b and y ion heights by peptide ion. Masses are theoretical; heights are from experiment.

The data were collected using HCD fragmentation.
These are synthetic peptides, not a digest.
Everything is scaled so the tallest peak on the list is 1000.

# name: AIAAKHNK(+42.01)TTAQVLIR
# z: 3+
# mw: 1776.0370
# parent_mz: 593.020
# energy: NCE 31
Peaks
796.965	1000 (y14++)
661.881	240 (y11++)
761.447	180 (y13++)
800.499	180 (y7)
185.128	170 (b2)
901.547	160 (y8)
699.451	140 (y6)
628.414	120 (y5)
725.928	110 (y12++)
1185.695	100 (y10)
500.355	80 (y4)
175.119	60 (y1)
401.287	60 (y3)
256.166	50 (b3)
853.507	40 (y15++)
1071.652	40 (y9)
1322.754	40 (y11)
288.203	30 (y2)
438.756	30 (b8++)
327.203	10 (b4)
539.804	10 (b10++)
575.322	10 (b11++)
688.886	10 (b13++)
$$$$

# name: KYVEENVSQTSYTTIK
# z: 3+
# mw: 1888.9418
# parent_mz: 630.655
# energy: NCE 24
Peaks
763.362	1000 (b6)
813.435	990 (y7)
862.430	690 (b7)
712.388	620 (y6)
1028.526	560 (y9)
941.494	510 (y8)
475.235	290 (b8++)
625.356	280 (y5)
431.719	240 (b7++)
949.463	210 (b8)
589.788	170 (b10++)
514.767	150 (y9++)
649.319	140 (b5)
382.185	130 (b6++)
1077.521	130 (b9)
471.251	110 (y8++)
391.234	100 (b3)
407.221	90 (y7++)
520.277	80 (b4)
147.113	70 (y1)
462.292	70 (y4)
361.245	60 (y3)
539.264	60 (b9++)
872.425	60 (b15++)
621.322	50 (y11++)
260.197	40 (y2)
292.166	20 (b2)
564.301	20 (y10++)
765.360	20 (b13++)
1127.594	20 (y10)
325.163	10 (b5++)
633.304	10 (b11++)
750.365	10 (y13++)
$$$$

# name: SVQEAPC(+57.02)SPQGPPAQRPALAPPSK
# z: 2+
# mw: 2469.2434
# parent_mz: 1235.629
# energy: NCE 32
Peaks
428.250	1000 (y4)
978.510	960 (y19++)
1611.897	440 (y16)
1956.012	350 (y19)
1386.785	320 (y14)
1329.764	300 (y13)
1014.028	210 (y20++)
444.209	160 (b4)
806.452	160 (y16++)
499.287	140 (y5)
331.198	130 (y3)
515.246	100 (b5)
315.166	90 (b3)
1698.929	90 (y17)
1232.711	80 (y12)
849.968	70 (y17++)
1078.549	70 (y21++)
1142.579	70 (y22++)
780.461	60 (y8)
859.361	60 (b8)
936.562	60 (y9)
1064.621	60 (y10)
$$$$

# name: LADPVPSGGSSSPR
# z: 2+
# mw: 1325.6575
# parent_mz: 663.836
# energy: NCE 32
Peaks
831.396	1000 (y9)
416.201	300 (y9++)
300.155	130 (b3)
1027.517	130 (y11)
397.208	100 (b4)
496.277	90 (b5)
734.343	70 (y8)
185.128	50 (b2)
647.311	50 (y7)
930.464	30 (y10)
1142.544	30 (y12)
175.119	20 (y1)
514.262	20 (y11++)
272.172	10 (y2)
465.736	10 (y10++)
590.289	10 (y6)
$$$$

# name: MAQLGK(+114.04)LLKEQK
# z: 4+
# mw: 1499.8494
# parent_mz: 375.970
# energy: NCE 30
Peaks
500.811	1000 (y7++)
529.322	930 (y8++)
532.309	910 (y4)
585.864	850 (y9++)
645.393	720 (y5)
758.477	640 (y6)
147.113	540 (y1)
275.171	510 (y2)
379.742	440 (y6++)
404.214	420 (y3)
331.143	350 (b3)
203.085	290 (b2)
323.200	230 (y5++)
334.210	170 (y7+++)
1000.615	80 (y7)
266.658	60 (y4++)
444.228	50 (b4)
549.329	50 (b9++)
$$$$

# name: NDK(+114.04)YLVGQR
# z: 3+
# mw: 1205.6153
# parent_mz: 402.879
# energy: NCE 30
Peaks
360.199	1000 (y3)
459.267	770 (y4)
175.119	240 (y1)
572.352	160 (y5)
635.278	110 (b4)
472.215	100 (b3)
748.362	90 (b5)
735.415	80 (y6)
303.178	70 (y2)
230.077	60 (b2)
230.137	40 (y4++)
$$$$

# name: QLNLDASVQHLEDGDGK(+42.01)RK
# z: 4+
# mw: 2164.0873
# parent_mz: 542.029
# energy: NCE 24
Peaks
566.280	1000 (y15+++)
527.938	500 (y14+++)
603.974	320 (y16+++)
641.989	300 (y17+++)
848.916	260 (y15++)
504.258	230 (y13+++)
662.834	140 (y11++)
755.884	140 (y13++)
791.403	140 (y14++)
265.674	130 (y4++)
598.805	120 (y10++)
351.698	100 (y6++)
530.275	80 (y9++)
242.150	70 (b2)
475.248	70 (y12+++)
712.368	60 (y12++)
679.684	50 (y18+++)
399.539	30 (y10+++)
442.225	30 (y11+++)
473.733	20 (y8++)
147.113	10 (y1)
409.212	10 (y7++)
530.341	10 (y4)
$$$$